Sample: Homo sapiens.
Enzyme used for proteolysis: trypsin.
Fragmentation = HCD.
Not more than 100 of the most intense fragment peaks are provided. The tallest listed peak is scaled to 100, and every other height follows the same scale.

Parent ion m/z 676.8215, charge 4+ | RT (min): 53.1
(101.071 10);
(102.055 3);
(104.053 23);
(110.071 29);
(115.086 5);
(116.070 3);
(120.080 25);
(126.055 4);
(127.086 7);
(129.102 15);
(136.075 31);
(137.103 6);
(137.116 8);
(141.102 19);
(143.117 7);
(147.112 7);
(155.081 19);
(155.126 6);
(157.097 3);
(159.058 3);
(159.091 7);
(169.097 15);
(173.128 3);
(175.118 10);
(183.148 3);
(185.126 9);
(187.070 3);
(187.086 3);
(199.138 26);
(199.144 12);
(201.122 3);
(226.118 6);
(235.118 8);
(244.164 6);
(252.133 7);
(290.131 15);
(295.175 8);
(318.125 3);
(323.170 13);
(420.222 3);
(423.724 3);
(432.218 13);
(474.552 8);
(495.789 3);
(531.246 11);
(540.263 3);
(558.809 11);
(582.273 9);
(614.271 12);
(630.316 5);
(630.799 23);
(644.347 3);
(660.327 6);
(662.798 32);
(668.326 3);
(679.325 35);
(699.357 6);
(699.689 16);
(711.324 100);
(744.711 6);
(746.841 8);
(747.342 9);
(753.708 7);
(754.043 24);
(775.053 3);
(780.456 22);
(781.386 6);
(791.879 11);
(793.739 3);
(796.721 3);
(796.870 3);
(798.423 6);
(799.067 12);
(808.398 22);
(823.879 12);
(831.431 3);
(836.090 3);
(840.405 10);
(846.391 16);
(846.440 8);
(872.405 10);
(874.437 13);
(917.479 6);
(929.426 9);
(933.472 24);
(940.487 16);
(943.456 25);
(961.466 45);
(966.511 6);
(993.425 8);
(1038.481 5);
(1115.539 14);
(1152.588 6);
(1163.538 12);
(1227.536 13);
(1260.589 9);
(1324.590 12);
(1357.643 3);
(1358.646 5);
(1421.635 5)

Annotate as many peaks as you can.
y1 +R 175.12
y3 +QE 432.22
y5 +LD 660.33
y7 +GE 846.39
y8 +M[+15.9949] 993.43
y10 +PH 1227.54
y10++ 614.27
y11 +P 1324.59
y11++ 662.80
y12 +P 1421.64
y12++ 711.32
y12+++ 474.55
y13++ +A 746.84
y15++ +GP 823.88
y16++ +P 872.41
b2 +MW 318.13
b4 +GR 531.25
b5 +V 630.32
b7 +PF 874.44
b8 +S 961.47
b10 +PG 1115.54
y8-CH4SO 929.43
y10-CH4SO 1163.54
y10-CH4SO++ 582.27
y11-CH4SO 1260.59
y11-CH4SO++ 630.80
y12-CH4SO 1357.64
y12-CH4SO++ 679.33
y15-CH4SO++ 791.88
y16-CH4SO++ 840.41
b8-H2O 943.46
a2 290.13
a7 846.44
a8 933.47
int. PG-CO 127.09
int. PA-CO 141.10
int. PG 155.08
int. PA 169.10
int. GE 187.07
int. GPA 226.12
int. PH 235.12
int. PGP 252.13
int. PGPA 323.17
int. PGPAP 420.22
imm. Q 101.07
imm. E 102.06
imm. M 104.05
imm. H 110.07
imm. F 120.08
imm. W 159.09
y13++ iso1 747.34
y12-CH4SO iso1 1358.65

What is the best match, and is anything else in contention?
  MWGRVPFSPGPAPPPHM[+15.9949]GELDQER (0.99)